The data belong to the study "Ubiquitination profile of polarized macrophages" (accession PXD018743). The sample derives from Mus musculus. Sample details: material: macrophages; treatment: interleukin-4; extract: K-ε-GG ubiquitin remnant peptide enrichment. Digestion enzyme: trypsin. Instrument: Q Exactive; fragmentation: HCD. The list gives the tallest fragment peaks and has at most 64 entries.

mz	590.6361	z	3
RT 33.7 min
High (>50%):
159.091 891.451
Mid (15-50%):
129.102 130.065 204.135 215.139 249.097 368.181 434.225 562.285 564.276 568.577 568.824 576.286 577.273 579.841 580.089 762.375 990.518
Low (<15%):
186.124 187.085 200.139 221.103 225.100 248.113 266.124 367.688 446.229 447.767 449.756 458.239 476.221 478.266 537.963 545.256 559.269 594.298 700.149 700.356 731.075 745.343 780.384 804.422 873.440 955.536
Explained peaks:
  204.14 y2 +GK
  434.23 y4 +TE
  562.29 y5 +Q
  804.42 y6 +K(+114.04)
  891.45 y7 +S
  446.23 y7^2
  990.52 y8 +V
  266.12 b2 +QH
  594.30 b5 +INT
  780.38 b6 +W
  129.10 y1-H2O
  186.12 y2-H2O
  545.26 y5-NH3
  873.44 y7-H2O
  248.11 b2-H2O
  249.10 b2-NH3
  476.22 b4-NH3
  576.29 b5-H2O
  577.27 b5-NH3
  762.38 b6-H2O
  458.24 internal SK(+114.04)Q
  159.09 immonium W
Possible sequences:
#1 QHINTWVSK(+114.04)QTEGK - high
PTMs: a diglycine remnant of ubiquitin on K9
Molecular formula: C76H120N24O25
Precursor error: +0.5 ppm
Matched intensity: 58%
Bond coverage: 8 of 13
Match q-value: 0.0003
Protein: Leukocyte elastase inhibitor (Serpinb9, O08797)
Location: 130-143
Species: Mus musculus
Precursor neutral mass: 1768.886 Da
Residues the ladder does not order: Q1-H2, I3-T5, T11-E12, G13-K14